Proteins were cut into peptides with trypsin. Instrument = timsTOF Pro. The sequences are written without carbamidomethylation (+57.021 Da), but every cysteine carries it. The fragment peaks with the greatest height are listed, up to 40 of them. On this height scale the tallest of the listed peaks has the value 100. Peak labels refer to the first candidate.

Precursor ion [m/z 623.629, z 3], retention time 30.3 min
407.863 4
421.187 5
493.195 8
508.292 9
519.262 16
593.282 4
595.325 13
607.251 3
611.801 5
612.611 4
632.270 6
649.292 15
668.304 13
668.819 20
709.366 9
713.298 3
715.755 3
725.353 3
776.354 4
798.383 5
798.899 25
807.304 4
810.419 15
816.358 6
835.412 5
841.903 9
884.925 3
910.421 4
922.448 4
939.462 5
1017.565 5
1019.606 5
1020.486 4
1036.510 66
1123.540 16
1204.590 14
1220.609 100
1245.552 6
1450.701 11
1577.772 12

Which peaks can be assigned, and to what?
421.187 = b3, 508.292 = y4, 595.325 = y5, 649.292 = b5, 668.304 = y12^2+, 709.366 = y6, 798.383 = y14^2+, 810.419 = y7, 841.903 = y15^2+, 922.448 = y8-NH3, 939.462 = y8, 1036.510 = y9, 1123.540 = y10, 1220.609 = y11, 1577.772 = y14-H2O

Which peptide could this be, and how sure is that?
  WSFLDPSPETNSPVHR 0.99